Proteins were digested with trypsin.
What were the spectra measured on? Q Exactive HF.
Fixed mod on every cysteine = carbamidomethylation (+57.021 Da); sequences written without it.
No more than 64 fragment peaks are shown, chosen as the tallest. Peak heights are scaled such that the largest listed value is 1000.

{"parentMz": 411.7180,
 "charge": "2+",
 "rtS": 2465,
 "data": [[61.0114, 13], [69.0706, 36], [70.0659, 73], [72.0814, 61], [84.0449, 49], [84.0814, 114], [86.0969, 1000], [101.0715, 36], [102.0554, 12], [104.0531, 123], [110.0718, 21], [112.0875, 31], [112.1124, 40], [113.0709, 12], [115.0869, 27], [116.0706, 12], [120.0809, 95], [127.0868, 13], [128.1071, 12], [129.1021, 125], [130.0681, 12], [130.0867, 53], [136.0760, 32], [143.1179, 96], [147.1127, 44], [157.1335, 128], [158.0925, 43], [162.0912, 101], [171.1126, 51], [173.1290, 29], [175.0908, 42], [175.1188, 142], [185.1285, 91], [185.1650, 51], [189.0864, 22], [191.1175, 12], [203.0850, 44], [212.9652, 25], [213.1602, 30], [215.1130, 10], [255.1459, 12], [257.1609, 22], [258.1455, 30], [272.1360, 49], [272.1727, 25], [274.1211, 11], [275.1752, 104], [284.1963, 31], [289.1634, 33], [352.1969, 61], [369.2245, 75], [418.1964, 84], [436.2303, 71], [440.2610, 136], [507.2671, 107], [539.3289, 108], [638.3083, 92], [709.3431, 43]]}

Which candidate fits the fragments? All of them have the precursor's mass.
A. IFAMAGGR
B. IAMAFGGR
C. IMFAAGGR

B. Matches (b and y ions) = 3 for A, 7 for B and 3 for C.

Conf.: very high, 99%
Fragment annotation: 86.0969 is imm. L/I | 175.1188 is y1 | 157.1335 is a2 | 104.0531 is imm. M | 507.2671 is y5 | 120.0809 is imm. F | 638.3083 is y6 | 185.1285 is b2 | 436.2303 is y4 | 272.1360 is y3-NH3 | 203.0850 is int AM | 709.3431 is y7 | 158.0925 is y1-NH3 | 175.0908 is int AM-CO | 289.1634 is y3 | 112.0875 is imm. R-NH3 | 274.1211 is int AMA | 215.1130 is y2-NH3